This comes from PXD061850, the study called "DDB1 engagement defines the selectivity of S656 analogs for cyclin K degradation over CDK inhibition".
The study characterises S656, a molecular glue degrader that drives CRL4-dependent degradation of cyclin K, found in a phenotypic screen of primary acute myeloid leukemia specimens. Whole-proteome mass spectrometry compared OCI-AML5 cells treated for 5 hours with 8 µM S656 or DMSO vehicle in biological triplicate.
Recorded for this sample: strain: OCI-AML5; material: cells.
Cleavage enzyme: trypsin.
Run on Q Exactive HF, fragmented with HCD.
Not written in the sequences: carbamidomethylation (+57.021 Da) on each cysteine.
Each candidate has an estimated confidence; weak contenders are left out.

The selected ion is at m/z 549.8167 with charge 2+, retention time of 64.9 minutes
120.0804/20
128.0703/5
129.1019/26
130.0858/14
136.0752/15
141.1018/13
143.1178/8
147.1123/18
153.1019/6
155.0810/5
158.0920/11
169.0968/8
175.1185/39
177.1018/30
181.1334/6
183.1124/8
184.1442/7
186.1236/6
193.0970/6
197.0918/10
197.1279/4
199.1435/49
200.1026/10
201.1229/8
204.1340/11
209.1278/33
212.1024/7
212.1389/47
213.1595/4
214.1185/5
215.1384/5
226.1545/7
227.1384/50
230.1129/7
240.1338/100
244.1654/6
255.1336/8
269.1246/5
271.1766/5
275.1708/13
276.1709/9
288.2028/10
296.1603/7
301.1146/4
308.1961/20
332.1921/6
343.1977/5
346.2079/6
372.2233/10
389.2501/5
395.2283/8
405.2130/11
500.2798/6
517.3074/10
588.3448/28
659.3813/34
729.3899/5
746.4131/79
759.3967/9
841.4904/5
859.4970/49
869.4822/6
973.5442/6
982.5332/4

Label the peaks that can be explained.
175.12 is y1; 288.20 is y2; 389.25 is y3; 517.31 is y4; 588.34 is y5; 659.38 is y6; 746.41 is y7; 859.50 is y8; 973.54 is y9; 240.13 is b2; 158.09 is y1-NH3; 271.18 is y2-NH3; 372.22 is y3-NH3; 500.28 is y4-NH3; 729.39 is y7-NH3; 841.49 is y8-H2O; 212.14 is a2; 183.11 is internal LS-H2O; 197.13 is internal TL-H2O; 200.10 is internal AQ; 201.12 is internal LS; 212.10 is internal QT-H2O; 215.14 is internal TL; 230.11 is internal QT; 343.20 is internal QTL

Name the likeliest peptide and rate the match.
[Delta:H(2)C(2)]-VNLSAAQTLR
Confidence in the match: 85%

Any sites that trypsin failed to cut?
It has none.

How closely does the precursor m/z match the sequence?
-0.4 ppm, based on a calculated m/z of 549.8169.